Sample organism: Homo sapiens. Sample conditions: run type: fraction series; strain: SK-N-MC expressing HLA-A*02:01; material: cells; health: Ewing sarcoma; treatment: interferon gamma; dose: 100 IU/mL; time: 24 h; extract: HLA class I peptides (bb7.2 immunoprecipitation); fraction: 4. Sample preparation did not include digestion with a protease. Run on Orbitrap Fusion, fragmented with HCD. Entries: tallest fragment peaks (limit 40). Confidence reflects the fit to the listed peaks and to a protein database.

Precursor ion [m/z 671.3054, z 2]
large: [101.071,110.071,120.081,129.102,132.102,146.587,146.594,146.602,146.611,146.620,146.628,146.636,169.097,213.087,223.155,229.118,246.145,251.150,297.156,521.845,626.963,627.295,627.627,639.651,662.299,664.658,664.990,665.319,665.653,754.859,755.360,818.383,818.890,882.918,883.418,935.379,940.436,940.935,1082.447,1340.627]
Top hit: TM[+15.9949]AGIDQSDFQL
Est. probability: 0.70
Matched peaks:
  120.08 imm(F)
  101.07 imm(Q)
  935.38 b(9)
  132.10 y(1)
  662.30 p-H2O++
  1082.45 b(10)